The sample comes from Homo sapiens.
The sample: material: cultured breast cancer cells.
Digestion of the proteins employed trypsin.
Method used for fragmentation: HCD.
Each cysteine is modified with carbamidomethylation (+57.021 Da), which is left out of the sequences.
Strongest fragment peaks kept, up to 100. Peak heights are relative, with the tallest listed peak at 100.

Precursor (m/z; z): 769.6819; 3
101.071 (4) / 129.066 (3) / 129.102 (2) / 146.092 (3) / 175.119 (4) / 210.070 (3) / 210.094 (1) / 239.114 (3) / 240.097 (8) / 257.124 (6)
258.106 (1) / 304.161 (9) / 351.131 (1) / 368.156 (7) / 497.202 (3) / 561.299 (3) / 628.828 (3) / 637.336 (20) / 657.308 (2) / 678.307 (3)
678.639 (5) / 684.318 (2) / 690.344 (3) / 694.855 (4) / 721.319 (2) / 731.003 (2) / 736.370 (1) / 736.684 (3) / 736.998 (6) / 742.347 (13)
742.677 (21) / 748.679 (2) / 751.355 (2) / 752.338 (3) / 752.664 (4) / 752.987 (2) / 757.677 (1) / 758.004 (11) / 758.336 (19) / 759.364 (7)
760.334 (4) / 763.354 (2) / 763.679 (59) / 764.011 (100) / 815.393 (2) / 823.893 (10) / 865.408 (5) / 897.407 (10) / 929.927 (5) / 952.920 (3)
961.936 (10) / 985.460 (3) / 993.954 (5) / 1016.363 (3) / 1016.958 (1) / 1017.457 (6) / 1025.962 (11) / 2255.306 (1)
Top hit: QQQEM(+15.99)EEDQRWLEKEER (confident, 99%)
Mods: oxidation on M5
Explained intensity: 70%
Bonds covered: 11 of 16
From protein: Focal adhesion kinase 1 (PTK2, Q05397)
Position in protein: 815-831
Observed mass: 2306.024 Da
Order taken from the database: Q9-L12, K14-E15
Fragment ions:
a1+ 101.07
y1+ 175.12
b2-H2O+ 239.11
b2-NH3+ 240.10
b2+ 257.12
QE internal 258.11
y2+ 304.16
b3-NH3+ 368.16
b4-NH3+ 497.20
y4+ 561.30
y9-NH3++ 628.83
y9++ 637.34
y5+ 690.34
y10++ 694.86
y11++ 759.36
prec-H2O+++ 763.68
prec-NH3+++ 764.01
y12-NH3++ 815.39
y12++ 823.89
y13-CH4SO++ 865.41
y13++ 897.41
y14-CH4SO++ 929.93
y14-H2O++ 952.92
y14++ 961.94
b8-H2O+ 1016.36
y15-H2O++ 1016.96
y15-NH3++ 1017.46
y15++ 1025.96